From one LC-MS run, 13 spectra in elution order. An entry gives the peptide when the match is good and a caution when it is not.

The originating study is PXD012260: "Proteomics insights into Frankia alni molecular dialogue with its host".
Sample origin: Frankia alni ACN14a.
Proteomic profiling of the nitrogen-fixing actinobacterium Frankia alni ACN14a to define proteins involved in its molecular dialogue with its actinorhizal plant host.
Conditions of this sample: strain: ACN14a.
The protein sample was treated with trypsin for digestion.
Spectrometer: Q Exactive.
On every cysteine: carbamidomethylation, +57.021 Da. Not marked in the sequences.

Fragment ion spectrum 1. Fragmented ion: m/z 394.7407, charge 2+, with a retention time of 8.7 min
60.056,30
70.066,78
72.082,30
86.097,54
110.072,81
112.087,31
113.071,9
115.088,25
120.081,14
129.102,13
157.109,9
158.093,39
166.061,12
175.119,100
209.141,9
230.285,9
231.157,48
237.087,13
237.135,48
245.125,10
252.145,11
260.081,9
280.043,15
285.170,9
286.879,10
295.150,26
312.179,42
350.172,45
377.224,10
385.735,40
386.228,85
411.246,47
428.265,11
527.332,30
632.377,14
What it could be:
  RVTGISR	40%
  RTGIVSR	15%
  other	45%
Another sequence also explains some of the peaks.
Neutral mass: 787.467 Da
What each peak is (best match):
m/z 175.12: y1
m/z 386.23: prec-NH3++
m/z 86.10: immonium L/I
m/z 385.74: prec-H2O++
m/z 158.09: y1-NH3
m/z 112.09: immonium R-NH3
m/z 72.08: immonium V
m/z 527.33: b5
m/z 632.38: y6
m/z 245.13: y2-NH3
m/z 157.11: y1-H2O

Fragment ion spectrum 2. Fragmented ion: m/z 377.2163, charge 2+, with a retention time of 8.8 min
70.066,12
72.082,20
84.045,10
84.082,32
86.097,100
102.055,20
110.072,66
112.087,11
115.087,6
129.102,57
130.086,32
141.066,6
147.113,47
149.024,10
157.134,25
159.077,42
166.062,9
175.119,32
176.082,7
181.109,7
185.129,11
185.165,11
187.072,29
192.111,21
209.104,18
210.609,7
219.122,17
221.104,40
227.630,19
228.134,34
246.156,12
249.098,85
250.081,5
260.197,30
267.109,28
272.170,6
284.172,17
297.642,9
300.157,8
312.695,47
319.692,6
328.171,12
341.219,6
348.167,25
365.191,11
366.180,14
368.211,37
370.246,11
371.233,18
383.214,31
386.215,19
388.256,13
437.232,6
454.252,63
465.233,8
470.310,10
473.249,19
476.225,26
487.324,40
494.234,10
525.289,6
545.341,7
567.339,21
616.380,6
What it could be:
  DAPVVPR	35%
  other	65%
Neutral mass: 752.418 Da
What each peak is:
m/z 159.08: a2
m/z 368.21: prec-H2O++
m/z 175.12: y1
m/z 187.07: b2
m/z 72.08: immonium V
m/z 70.07: immonium P
m/z 112.09: immonium R-NH3
m/z 470.31: y4
m/z 272.17: y2

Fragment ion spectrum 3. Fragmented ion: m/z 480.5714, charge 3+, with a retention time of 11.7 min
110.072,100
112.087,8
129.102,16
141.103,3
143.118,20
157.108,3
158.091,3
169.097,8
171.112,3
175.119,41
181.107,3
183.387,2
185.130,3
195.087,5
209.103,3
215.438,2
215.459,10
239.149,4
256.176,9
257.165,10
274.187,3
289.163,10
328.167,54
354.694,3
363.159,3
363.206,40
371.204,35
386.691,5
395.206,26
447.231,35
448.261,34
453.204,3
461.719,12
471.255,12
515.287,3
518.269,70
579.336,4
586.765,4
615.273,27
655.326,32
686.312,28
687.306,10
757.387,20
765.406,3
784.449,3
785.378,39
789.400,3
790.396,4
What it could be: unassigned
Neutral mass: 1438.692 Da

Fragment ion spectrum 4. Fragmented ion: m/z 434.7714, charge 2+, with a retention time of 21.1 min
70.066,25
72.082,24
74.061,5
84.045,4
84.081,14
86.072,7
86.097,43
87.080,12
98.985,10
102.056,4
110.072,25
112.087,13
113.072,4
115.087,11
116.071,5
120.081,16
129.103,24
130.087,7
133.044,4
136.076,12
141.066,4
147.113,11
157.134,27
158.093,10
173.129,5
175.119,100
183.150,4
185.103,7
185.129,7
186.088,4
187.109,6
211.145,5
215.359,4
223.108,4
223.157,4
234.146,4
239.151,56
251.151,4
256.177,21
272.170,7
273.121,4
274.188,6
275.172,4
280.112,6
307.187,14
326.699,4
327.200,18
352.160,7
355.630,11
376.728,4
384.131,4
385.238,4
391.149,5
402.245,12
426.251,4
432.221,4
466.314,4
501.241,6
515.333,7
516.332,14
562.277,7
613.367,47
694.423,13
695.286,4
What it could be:
  VRPLLDR	45%
  other	55%
Neutral mass: 867.528 Da
What each peak is:
m/z 175.12: y1
m/z 239.15: b2-NH3
m/z 613.37: y5
m/z 86.10: immonium L/I
m/z 70.07: immonium P
m/z 72.08: immonium V
m/z 256.18: b2
m/z 307.19: y5++
m/z 694.42: b6
m/z 112.09: immonium R-NH3
m/z 158.09: y1-NH3
m/z 211.15: internal PL
m/z 376.73: y6-NH3++
m/z 466.31: b4
m/z 183.15: internal PL-CO
m/z 273.12: y2-NH3
m/z 385.24: y6++

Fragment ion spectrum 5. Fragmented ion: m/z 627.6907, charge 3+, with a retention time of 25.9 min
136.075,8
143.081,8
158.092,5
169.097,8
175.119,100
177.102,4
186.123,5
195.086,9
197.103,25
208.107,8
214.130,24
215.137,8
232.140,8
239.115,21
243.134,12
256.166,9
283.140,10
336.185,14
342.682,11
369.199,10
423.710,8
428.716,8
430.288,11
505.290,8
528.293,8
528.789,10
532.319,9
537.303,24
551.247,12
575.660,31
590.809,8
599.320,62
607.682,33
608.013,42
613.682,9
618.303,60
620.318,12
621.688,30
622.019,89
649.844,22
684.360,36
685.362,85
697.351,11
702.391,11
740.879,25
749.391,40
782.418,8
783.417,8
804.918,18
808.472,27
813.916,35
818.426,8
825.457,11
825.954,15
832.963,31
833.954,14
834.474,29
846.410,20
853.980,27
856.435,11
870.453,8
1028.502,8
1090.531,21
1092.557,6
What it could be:
  GRPAVVVEVRPGGEFRR	70%
  other	30%
Neutral mass: 1880.050 Da
What each peak is:
m/z 175.12: y1
m/z 622.02: prec-NH3+++
m/z 621.69: prec-H2O+++
m/z 834.47: y15++
m/z 853.98: b16++
m/z 808.47: b8
m/z 197.10: b2-NH3
m/z 537.30: y9++
m/z 214.13: b2
m/z 825.95: y15-NH3++
m/z 702.39: b14++
m/z 825.46: y15-H2O++
m/z 528.79: y9-NH3++
m/z 532.32: b10++
m/z 528.29: y9-H2O++
m/z 232.14: b5-H2O++
m/z 818.43: y7
m/z 158.09: y1-NH3

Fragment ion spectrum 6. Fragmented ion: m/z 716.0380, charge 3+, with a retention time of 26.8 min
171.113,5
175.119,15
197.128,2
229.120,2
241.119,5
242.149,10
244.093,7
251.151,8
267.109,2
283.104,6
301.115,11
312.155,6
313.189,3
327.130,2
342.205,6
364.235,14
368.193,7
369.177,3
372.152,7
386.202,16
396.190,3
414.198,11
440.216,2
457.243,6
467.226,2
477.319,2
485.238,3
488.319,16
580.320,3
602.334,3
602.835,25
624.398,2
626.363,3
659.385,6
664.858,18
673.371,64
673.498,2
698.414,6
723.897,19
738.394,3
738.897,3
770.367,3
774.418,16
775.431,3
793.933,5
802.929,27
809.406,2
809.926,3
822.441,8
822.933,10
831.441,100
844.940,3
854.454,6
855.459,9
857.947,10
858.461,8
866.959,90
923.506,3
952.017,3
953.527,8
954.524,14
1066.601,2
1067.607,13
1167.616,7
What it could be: no peptide assigned
Neutral mass: 2145.092 Da
Some peaks fit a peptide that may have been co-isolated: LLHLVDDKIHAR (2+, m/z 715.42): y1 175.12, b3 364.24, b4 477.32, y5 624.40, y7 854.45, y9 1066.60

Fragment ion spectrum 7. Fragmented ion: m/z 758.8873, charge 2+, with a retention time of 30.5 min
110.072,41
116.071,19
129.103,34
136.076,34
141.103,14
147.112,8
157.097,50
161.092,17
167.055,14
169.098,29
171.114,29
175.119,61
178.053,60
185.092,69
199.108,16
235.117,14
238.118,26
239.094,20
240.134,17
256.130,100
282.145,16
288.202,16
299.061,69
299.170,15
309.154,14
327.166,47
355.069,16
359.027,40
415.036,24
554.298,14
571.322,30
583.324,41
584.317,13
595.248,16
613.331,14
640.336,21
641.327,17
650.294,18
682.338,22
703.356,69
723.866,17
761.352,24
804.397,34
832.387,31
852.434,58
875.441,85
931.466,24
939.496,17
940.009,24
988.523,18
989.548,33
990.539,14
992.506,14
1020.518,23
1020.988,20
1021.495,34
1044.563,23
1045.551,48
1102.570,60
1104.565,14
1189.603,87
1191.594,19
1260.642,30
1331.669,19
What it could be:
  TTAAQLVAGNGAATDR	80%
  other	20%
Neutral mass: 1515.760 Da
What each peak is:
m/z 256.13: b3-H2O
m/z 185.09: b2-H2O
m/z 175.12: y1
m/z 327.17: b4-H2O
m/z 832.39: y9
m/z 931.47: y10
m/z 761.35: y8
m/z 1044.56: y11

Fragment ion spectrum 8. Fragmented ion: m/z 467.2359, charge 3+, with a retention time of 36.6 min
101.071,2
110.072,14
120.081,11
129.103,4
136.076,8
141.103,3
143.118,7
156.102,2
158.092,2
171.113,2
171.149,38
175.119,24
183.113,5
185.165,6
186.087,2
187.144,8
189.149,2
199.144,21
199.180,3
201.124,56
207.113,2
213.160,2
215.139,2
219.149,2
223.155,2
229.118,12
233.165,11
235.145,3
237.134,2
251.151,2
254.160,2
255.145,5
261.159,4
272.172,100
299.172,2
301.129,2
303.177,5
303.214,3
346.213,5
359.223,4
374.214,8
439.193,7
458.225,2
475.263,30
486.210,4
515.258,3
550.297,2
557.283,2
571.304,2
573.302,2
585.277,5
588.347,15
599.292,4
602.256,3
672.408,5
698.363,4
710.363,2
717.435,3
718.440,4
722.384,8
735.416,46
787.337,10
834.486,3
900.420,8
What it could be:
  DLIGQYHVSDPR	45%
  other	55%
Neutral mass: 1398.686 Da
What each peak is:
m/z 272.17: y2
m/z 201.12: a2
m/z 175.12: y1
m/z 110.07: immonium H
m/z 229.12: b2
m/z 136.08: immonium Y
m/z 439.19: internal HVSD
m/z 255.15: y2-NH3
m/z 486.21: internal GQYH
m/z 254.16: y2-H2O
m/z 158.09: y1-NH3
m/z 101.07: immonium Q
m/z 573.30: y5
m/z 299.17: internal IGQ
m/z 710.36: y6

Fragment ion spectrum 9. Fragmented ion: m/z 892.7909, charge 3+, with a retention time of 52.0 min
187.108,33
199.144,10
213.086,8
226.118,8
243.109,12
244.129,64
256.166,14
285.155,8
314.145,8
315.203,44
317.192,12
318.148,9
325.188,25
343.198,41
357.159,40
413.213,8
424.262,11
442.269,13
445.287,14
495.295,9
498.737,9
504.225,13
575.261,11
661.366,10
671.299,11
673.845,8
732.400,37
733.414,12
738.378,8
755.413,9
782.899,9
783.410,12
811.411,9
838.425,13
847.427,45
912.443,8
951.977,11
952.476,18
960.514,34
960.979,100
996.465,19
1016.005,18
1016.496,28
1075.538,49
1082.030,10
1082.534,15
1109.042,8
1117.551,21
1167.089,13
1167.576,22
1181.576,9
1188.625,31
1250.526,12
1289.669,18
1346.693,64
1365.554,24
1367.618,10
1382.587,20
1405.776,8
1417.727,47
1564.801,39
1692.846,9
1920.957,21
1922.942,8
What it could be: unidentified
Neutral mass: 2675.351 Da

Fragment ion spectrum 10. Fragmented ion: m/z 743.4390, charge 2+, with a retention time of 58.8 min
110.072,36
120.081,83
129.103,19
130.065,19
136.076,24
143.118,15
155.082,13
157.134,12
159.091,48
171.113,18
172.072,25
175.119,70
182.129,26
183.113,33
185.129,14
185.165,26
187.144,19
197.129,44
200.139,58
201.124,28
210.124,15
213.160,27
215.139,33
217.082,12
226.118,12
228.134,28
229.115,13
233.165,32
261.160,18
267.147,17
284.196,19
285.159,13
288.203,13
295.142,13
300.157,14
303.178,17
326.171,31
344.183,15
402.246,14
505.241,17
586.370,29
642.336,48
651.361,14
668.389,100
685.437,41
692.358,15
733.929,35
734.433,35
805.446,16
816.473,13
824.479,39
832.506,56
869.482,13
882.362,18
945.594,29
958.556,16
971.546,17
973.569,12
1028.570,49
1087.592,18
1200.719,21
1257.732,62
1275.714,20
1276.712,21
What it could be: not identified
Neutral mass: 1484.863 Da

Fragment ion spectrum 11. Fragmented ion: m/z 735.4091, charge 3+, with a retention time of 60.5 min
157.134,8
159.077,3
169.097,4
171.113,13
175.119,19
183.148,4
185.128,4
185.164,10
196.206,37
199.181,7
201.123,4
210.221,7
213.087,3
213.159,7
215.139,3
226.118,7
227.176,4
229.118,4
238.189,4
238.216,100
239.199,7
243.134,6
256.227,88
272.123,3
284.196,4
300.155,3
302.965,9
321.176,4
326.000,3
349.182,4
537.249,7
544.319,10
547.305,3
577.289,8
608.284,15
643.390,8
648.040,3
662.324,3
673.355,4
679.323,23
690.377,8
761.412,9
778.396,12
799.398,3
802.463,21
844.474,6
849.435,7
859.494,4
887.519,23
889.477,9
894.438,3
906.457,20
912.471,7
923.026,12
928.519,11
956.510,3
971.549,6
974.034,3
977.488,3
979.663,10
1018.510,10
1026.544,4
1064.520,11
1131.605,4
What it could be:
  FDPAGLGAETALILVELYRR	85%
  other	15%
Mods: none | Molecular formula: C101H162N26O29 | Intensity explained: 12% | Backbone bonds with an ion: 5 of 19 | Neutral mass: 2203.205 Da | Order not shown by the fragments: F1-D2, G5-L6, G7-R19
What each peak is:
m/z 887.52: y16++
m/z 802.46: y14++
m/z 175.12: y1
m/z 923.03: y17++
m/z 971.55: y18++
m/z 648.04: y18+++
Likely co-fragmented peptide: GLLDDVGELLLSAGAVAATDSSK (3+, m/z 734.72): b2 171.11, b3 284.20, y3 321.18, y5 537.25, y7 679.32, y8 778.40, y9 849.44, y10 906.46, b9 912.47, y11 977.49, y12 1064.52

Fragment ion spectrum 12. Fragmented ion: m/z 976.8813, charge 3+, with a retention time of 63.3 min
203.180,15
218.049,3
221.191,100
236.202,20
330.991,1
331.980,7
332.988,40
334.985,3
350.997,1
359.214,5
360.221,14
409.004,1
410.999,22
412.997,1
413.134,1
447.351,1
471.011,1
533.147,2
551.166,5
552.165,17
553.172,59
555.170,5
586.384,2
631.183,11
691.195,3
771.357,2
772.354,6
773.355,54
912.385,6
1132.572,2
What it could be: no reliable match
Neutral mass: 2927.622 Da

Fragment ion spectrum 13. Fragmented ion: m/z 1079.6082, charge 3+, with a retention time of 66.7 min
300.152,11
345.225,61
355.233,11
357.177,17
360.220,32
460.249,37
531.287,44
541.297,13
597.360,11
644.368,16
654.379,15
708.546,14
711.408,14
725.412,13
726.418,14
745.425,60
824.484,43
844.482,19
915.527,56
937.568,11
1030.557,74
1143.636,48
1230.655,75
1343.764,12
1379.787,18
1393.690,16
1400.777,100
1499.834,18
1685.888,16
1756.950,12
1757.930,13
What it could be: no confident match
Neutral mass: 3235.803 Da
Some peaks fit a peptide that may have been co-isolated: ALLQDIAVLTGGQVVAGEVGLSLDAVTLADLGR (3+, m/z 1078.94): y3 345.23, y4 460.25, y5 531.29, b5 541.30, y6 644.37, b6 654.38, y7 745.43, b8 824.48, y9 915.53, b9 937.57, y10 1030.56, y11 1143.64, b14 1379.79, y14 1400.78, y15 1499.83, y18 1756.95